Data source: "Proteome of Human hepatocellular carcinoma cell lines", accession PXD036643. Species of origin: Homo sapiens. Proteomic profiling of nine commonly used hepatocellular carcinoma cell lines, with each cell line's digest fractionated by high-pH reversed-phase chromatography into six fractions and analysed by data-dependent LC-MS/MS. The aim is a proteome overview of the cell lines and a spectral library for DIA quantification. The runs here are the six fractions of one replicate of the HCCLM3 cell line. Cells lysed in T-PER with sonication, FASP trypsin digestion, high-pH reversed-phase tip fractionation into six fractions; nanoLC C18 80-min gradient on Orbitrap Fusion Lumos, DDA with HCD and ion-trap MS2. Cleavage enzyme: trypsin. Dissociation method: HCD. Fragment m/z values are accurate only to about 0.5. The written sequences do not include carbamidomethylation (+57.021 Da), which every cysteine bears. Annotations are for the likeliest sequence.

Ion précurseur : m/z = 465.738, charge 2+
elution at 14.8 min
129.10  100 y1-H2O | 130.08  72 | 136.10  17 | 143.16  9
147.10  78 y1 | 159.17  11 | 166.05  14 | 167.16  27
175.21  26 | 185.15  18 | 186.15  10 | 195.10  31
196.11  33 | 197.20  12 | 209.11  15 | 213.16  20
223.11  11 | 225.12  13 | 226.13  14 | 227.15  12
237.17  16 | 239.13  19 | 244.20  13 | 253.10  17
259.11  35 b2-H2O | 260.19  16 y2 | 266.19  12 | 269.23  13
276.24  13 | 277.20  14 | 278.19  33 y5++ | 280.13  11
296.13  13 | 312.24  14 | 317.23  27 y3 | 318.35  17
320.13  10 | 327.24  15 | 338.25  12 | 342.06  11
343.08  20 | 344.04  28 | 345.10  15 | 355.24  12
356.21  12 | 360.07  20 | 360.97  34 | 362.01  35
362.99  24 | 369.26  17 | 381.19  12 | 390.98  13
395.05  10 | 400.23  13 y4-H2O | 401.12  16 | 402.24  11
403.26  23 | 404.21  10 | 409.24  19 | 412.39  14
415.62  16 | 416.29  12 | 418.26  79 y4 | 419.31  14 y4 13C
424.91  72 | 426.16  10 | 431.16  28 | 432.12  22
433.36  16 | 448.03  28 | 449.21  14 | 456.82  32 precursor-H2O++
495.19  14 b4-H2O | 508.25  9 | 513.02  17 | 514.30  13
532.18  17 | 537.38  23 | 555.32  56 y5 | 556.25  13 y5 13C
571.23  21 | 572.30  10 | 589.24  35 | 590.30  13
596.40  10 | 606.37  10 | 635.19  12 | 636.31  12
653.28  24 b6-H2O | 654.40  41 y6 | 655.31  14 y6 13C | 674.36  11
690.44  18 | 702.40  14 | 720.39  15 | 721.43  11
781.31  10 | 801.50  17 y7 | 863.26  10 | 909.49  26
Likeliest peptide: EM[Oxidation]VHTGLK, firm
Modifications: oxidation on M2 | Theoretical neutral mass: 929.4641 Da | Explained intensity: 29% | From protein: Adenylyl cyclase-associated protein 1 (CAP1, Q01518) | Residues: 74-81 | Observed mass: 929.461 Da | Peptide ends: one end was not made by the enzyme